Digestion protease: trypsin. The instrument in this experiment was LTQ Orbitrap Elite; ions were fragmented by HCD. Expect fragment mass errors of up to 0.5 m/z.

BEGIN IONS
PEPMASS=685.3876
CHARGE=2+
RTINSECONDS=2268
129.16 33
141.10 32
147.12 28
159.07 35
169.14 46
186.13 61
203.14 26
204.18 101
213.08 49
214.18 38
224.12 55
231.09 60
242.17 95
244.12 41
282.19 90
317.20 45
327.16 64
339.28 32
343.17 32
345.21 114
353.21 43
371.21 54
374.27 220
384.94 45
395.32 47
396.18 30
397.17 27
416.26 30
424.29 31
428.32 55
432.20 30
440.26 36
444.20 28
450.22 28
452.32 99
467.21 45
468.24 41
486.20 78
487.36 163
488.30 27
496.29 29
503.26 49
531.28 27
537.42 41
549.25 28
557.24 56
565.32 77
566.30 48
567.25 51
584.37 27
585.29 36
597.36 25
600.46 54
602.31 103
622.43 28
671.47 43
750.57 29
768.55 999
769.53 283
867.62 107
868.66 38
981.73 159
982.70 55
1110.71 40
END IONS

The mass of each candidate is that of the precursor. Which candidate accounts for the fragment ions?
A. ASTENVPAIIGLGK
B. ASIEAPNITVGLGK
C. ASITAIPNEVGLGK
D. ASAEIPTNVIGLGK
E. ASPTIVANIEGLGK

Select A (ASTENVPAIIGLGK). b and y ions matched in the spectrum: 15 for A, 6 for B, 9 for C, 7 for D and 7 for E.

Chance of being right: 0.99
Peak assignments:
  129.16 y1-H2O
  141.10 b2-H2O
  147.12 y1
  159.07 b2
  186.13 y2-H2O
  204.18 y2
  242.17 b3-H2O
  317.20 y3
  371.21 b4-H2O
  374.27 y4
  486.20 b5-NH3
  487.36 y5
  488.30 y5 M+1
  503.26 b5
  584.37 b6-H2O
  585.29 b6-NH3
  600.46 y6
  602.31 b6
  671.47 y7
  750.57 y8-H2O
  768.55 y8
  769.53 y8 M+1
  867.62 y9
  868.66 y9 M+1
  981.73 y10
  982.70 y10 M+1
  1110.71 y11